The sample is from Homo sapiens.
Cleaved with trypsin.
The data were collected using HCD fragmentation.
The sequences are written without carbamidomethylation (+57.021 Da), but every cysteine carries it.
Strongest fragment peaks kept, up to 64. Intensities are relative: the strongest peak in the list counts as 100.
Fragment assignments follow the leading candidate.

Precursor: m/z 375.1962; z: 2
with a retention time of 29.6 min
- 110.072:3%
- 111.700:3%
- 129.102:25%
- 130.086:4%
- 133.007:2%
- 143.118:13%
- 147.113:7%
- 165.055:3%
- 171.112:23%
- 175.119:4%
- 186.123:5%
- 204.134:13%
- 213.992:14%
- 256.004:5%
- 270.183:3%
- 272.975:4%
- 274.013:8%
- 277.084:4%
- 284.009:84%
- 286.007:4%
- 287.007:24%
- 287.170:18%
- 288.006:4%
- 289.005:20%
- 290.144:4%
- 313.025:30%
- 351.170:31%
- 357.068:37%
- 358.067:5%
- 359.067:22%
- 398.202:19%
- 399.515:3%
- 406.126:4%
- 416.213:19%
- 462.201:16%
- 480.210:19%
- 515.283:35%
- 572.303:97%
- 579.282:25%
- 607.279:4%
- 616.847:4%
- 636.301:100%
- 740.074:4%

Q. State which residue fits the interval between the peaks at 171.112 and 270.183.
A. The observed gap, 99.071, agrees with the residue mass of valine (V), 99.068.

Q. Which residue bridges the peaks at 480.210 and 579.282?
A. A difference of 99.072 is observed; it matches valine (V), residue mass 99.068.

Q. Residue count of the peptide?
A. Length: 7 residues.

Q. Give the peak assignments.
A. y6 = 636.301, y6-CH4SO = 572.303, y5-CH4SO = 515.283, y3 = 351.170, y1-H2O = 129.102, y5 = 579.282, b2 = 171.112, y4 = 480.210, y4-CH4SO = 416.213, y3-CH4SO = 287.170, y4-H2O = 462.201, a2 = 143.118, y2 = 204.134, y1 = 147.113, y2-H2O = 186.123, y5++ = 290.144, y1-NH3 = 130.086, b3 = 270.183

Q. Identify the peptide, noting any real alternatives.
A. {"LGVEM(ox)GK": 0.99}